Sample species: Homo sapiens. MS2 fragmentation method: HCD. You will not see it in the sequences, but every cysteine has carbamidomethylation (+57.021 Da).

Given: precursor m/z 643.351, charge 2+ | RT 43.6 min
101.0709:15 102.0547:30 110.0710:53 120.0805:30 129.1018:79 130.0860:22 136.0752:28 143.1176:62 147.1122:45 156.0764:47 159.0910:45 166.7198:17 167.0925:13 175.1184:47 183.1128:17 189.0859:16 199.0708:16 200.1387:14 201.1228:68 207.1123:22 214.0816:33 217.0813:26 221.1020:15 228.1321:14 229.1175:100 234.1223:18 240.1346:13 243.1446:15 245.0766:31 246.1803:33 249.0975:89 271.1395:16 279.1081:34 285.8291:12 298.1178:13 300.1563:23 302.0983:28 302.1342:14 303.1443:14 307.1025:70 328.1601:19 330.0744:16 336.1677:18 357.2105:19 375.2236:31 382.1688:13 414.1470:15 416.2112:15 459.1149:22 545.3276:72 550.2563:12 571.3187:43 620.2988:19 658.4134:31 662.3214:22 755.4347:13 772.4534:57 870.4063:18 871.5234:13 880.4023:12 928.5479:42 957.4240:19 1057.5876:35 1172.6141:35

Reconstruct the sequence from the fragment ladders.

The precursor ion (m/z 643.351, charge 2+) has a neutral mass of 1284.687 Da.

y series from the C-terminal end, starting value H2O + H+ (19.018):
y1 147.1122: +128.0944 = K
y2 246.1803: +99.0681 = V
y3 375.2236: +129.0433 = E
y5 545.3276: +170.1040 = a gap, perhaps A + V, or G + L/I
y6 658.4134: +113.0858 = L/I
y7 772.4534: +114.0400 = N
y8 871.5234: +99.0700 = V
y9 928.5479: +57.0245 = G
y10 1057.5876: +129.0397 = E
y11 1172.6141: +115.0265 = D
Whole peptide (MH+) minus the last y ion: 113.08 = L/I

Together the steps give LDEGVNL{170.1040}EVK, with each open stretch written as its mass. L is written for L/I.

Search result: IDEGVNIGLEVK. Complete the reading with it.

Gap 170.1040 -> GL (170.106)
Its calculated mass is 1284.693 Da, and the precursor gives 1284.687.

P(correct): 0.99
What each peak is: 147.1122 (y1 +K), 246.1803 (y2 +V), 375.2236 (y3 +E), 545.3276 (y5 +GL), 658.4134 (y6 +I), 772.4534 (y7 +N), 871.5234 (y8 +V), 928.5479 (y9 +G), 1057.5876 (y10 +E), 1172.6141 (y11 +D), 229.1175 (b2 +ID), 129.1018 (y1-H2O), 130.0860 (y1-NH3), 357.2105 (y3-H2O), 755.4347 (y7-NH3), 201.1228 (a2), 271.1395 (int. GVN), 300.1563 (int. GLE), 302.0983 (int. DEG), 102.0547 (imm E)